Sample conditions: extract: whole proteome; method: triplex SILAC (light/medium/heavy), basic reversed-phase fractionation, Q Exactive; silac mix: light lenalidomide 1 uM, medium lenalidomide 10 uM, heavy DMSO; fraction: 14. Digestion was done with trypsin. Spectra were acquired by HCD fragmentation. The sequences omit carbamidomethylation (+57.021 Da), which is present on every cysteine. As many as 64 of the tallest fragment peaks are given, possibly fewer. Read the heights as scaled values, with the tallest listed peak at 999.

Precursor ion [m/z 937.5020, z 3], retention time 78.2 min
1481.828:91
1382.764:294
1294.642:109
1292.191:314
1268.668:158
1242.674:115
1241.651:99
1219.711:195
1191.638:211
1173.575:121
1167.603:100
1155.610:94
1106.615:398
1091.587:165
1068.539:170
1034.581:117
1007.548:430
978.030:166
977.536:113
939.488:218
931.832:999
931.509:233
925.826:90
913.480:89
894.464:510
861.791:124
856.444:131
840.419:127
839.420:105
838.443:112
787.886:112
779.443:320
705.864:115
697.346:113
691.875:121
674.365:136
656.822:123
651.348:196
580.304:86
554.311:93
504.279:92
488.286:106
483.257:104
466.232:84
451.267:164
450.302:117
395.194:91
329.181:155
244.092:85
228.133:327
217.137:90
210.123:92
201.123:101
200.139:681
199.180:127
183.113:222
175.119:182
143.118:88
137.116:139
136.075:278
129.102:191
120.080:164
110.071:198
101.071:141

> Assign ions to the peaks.
* 101.071 = a1
* 136.075 = immonium Y
* 175.119 = y1
* 183.113 = internal VT-H2O
* 200.139 = a2
* 201.123 = internal VT
* 210.123 = b2-H2O
* 228.133 = b2
* 244.092 = internal EN
* 329.181 = b3
* 451.267 = y3
* 483.257 = b5-H2O
* 504.279 = y8²⁺
* 580.304 = y4
* 651.348 = y5
* 656.822 = b12-NH3²⁺
* 691.875 = y11²⁺
* 705.864 = b13-H2O²⁺
* 779.443 = y6
* 787.886 = b14-NH3²⁺
* 839.420 = b8-H2O
* 840.419 = b8-NH3
* 861.791 = y22³⁺
* 894.464 = y7
* 913.480 = y15²⁺
* 931.509 = prec-H2O³⁺
* 931.832 = prec-NH3³⁺
* 977.536 = y16²⁺
* 978.030 = y16²⁺ 13C
* 1007.548 = y8
* 1106.615 = y9
* 1155.610 = y19²⁺
* 1219.711 = y10
* 1241.651 = y21²⁺
* 1292.191 = y22²⁺
* 1382.764 = y11
* 1481.828 = y12

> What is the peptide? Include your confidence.
QVTTAENLKDQTVYIVLDKAEYLR - 99%